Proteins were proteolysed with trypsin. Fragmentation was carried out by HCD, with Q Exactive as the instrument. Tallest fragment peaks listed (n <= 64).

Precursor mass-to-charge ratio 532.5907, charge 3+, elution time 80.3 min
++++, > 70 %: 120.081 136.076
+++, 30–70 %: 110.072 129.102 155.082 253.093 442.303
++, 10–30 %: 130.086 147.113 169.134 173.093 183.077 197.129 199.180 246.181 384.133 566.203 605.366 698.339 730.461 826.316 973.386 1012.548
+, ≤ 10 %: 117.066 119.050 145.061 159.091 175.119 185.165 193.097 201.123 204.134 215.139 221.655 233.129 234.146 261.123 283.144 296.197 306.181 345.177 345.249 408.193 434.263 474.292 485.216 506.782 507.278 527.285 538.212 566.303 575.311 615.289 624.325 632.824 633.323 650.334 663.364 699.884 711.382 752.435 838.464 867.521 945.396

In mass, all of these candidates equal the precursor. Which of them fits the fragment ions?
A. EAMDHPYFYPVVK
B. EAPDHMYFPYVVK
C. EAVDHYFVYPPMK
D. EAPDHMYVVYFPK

The answer is A, EAMDHPYFYPVVK. b and y ions matched: 12 for A, 6 for B, 2 for C and 3 for D.

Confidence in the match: almost certain, 99%
Fragment matches: immonium H at 110.072, immonium F at 120.081, y1-H2O at 129.102, y1-NH3 at 130.086, immonium Y at 136.076, y1 at 147.113, int PV-CO at 169.134, a2 at 173.093, b2-H2O at 183.077, int PV at 197.129, y4^2 at 221.655, int PY-CO at 233.129, y2 at 246.181, int DH at 253.093, int PY at 261.123, int PVV at 296.197, y3 at 345.249, int MDH at 384.133, int PYF at 408.193, y4 at 442.303, y8^2 at 506.782, b5-H2O at 566.203, y9^2 at 575.311, y5 at 605.366, y10^2 at 632.824, y10^2 iso1 at 633.323, y11^2 at 698.339, y6 at 752.435, b7-H2O at 826.316, b8-H2O at 973.386, y8 at 1012.548